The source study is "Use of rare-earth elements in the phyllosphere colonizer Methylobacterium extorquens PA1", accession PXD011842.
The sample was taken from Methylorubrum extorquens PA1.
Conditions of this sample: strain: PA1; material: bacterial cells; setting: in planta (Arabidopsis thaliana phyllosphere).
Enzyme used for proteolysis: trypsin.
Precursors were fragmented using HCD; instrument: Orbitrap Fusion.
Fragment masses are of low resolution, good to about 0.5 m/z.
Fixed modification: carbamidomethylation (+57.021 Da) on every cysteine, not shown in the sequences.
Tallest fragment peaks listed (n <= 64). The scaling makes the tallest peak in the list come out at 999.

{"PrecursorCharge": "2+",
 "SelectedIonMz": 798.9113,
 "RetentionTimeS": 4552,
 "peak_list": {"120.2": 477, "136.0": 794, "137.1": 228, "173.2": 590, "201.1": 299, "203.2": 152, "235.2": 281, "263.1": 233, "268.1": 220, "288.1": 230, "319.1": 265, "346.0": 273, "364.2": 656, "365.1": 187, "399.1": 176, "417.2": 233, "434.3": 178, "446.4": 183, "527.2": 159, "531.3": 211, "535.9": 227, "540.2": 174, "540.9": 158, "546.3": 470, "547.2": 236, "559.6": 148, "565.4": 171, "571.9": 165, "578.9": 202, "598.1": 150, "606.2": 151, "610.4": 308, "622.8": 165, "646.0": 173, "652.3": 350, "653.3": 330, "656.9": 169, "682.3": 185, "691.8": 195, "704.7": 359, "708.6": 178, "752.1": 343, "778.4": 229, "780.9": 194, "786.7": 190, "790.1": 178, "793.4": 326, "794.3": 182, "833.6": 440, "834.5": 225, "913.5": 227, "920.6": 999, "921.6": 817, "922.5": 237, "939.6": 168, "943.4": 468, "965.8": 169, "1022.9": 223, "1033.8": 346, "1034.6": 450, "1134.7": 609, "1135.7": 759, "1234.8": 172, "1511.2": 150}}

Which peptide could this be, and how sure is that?
1) SLYVTLSETADELR, probability 99%

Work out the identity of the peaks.
136.0	Imm-Y
173.2	a2
201.1	b2
288.1	y2
364.2	b3
365.1	b3 13C
417.2	y3 or y7++
546.3	b5-H2O
704.7	y6
790.1	prec-H2O++
833.6	y7
834.5	y7 13C
920.6	y8
1033.8	y9
1134.7	y10